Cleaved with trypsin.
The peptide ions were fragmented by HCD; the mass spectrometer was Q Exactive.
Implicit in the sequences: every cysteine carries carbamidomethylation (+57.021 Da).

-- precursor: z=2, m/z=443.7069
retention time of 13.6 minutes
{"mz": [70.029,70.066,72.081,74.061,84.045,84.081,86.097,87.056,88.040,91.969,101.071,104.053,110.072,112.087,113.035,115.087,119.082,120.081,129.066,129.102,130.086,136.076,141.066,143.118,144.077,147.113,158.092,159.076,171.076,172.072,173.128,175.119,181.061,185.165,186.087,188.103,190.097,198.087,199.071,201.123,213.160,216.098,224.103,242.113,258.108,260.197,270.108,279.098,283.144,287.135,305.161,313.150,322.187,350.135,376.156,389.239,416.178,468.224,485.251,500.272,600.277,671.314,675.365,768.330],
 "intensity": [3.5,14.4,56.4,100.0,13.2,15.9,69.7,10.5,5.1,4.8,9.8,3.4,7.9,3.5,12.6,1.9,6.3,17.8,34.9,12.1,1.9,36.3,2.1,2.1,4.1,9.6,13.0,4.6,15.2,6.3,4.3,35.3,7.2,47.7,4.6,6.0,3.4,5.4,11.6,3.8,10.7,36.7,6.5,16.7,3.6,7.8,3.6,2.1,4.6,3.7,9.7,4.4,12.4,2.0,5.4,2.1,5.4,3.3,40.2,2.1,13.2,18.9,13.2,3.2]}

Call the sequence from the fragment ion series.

Precursor m/z = 443.7069, charge = 2+, neutral mass = 885.399 Da.

In the y series, reading runs from the C-terminus and begins at water plus a proton (19.018):
y1 175.119: +156.101 = R
y2 322.187: +147.068 = F
y3 485.251: +163.064 = Y
y4 600.277: +115.026 = D
y5 671.314: +71.037 = A
Difference between MH+ and the last y ion: 215.09 = a mass that would fit N + T, or Q + S

The b ladder begins at 1.007 (a proton) and is read from the N-terminus:
b2 216.098: +215.091 = a mass that would fit N + T, or Q + S
b3 287.135: +71.037 = A

So far the sequence reads (215.091 Da)ADYFR, with masses in place of the unread parts.

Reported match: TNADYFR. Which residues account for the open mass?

- TN: calculated 215.091, observed 215.091
Its calculated mass is 885.398 Da, and the precursor gives 885.399.

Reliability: very high
Annotation: 74.061 a_1; 87.056 immonium N; 88.040 immonium D; 112.087 immonium R-NH3; 120.081 immonium F; 136.076 immonium Y; 158.092 y_1-NH3; 175.119 y_1; 186.087 NA internal; 188.103 a_2; 198.087 b_2-H2O; 199.071 b_2-NH3; 216.098 b_2; 270.108 b_3-NH3; 279.098 DY internal; 287.135 b_3; 305.161 y_2-NH3; 322.187 y_2; 350.135 ADY internal; 468.224 y_3-NH3; 485.251 y_3; 600.277 y_4; 671.314 y_5; 768.330 y_6-NH3